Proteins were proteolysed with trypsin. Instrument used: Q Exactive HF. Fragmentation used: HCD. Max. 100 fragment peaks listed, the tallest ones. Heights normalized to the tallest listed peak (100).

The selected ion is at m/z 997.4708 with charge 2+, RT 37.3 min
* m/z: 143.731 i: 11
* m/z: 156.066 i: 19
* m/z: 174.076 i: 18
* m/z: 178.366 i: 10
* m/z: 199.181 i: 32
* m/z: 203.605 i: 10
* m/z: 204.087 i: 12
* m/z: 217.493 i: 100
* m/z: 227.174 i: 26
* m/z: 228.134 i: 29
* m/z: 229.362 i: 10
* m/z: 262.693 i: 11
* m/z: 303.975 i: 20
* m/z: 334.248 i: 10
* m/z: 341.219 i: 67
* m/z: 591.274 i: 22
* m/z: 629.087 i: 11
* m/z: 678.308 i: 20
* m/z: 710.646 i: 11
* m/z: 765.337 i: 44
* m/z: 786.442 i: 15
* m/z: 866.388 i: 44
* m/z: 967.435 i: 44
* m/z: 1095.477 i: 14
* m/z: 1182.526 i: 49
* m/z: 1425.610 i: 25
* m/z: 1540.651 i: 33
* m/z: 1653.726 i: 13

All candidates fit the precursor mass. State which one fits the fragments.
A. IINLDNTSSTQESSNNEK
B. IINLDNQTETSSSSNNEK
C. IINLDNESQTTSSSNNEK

C - IINLDNESQTTSSSNNEK.

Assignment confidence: very high, 99%
Assigned peaks: 591.274 [y5], 678.308 [y6], 765.337 [y7], 866.388 [y8], 967.435 [y9], 1182.526 [y11], 1425.610 [y13], 1540.651 [y14], 1653.726 [y15], 227.174 [b2], 341.219 [b3], 199.181 [a2], 228.134 [internal IN]